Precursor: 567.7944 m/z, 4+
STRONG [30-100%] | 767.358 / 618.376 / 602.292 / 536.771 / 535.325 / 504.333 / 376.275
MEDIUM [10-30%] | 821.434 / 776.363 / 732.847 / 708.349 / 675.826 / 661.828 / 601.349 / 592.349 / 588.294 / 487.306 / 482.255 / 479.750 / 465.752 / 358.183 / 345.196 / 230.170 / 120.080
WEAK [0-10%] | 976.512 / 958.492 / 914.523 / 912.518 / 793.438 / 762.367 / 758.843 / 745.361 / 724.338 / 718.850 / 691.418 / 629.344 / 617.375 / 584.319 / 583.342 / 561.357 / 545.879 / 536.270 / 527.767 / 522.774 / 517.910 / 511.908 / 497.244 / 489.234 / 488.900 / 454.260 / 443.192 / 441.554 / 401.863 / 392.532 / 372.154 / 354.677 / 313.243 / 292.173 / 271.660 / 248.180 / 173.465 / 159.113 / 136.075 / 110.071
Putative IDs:
  [+229.1629]-DHPELHNMFNSVNQK[+229.1629] (prob. 0.99)
PTMs: a TMT 6/10/11-plex tag on the N-terminus and a TMT 6/10/11-plex tag on K15
Formula: C93[13C]8H156N26[15N]2O29S
Precursor mass error: -1.7 ppm
Cleavages seen: 13 of 14
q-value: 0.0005
Source protein: nitric oxide dioxygenase (CTHT_0058780, G0SCY1)
Taxon: Chaetomium thermophilum
Measured neutral mass: 2267.148 Da
Residues the ladder does not order: P3-E4
Identified fragments:
mz,ion
618.376,y3
536.771,b7++
376.275,y1
602.292,b8++
767.358,b11-H2O++
504.333,y2
601.349,y3-NH3
482.255,b2
358.183,b7+++
732.847,b10++
675.826,b9++
479.750,b6++
230.170,tag ion
821.434,b5
776.363,b11++
708.349,b4
345.196,b1
120.080,immonium F
487.306,y2-NH3
401.863,b8+++
110.071,immonium H
958.492,b6
489.234,b10+++ isotope
488.900,b10+++
517.910,b11+++
724.338,b10-NH3++
793.438,a5
354.677,b4++
454.260,a2
527.767,b7-H2O++

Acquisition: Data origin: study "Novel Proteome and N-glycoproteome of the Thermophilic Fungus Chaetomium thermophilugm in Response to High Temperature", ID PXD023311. The sample under study is from Thermochaetoides thermophila. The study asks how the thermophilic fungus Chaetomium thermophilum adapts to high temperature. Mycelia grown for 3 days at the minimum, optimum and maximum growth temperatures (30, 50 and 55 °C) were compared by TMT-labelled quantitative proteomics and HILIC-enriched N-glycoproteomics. Sample conditions: strain: CGMCC 3.17990; material: mycelium; medium: CCM medium; time: 3 days growth; temperature: 30, 50 and 55 °C mixed in one TMT set; fraction: 5. Protein cleavage by trypsin. Fragmentation by HCD; spectra measured on Q Exactive Plus.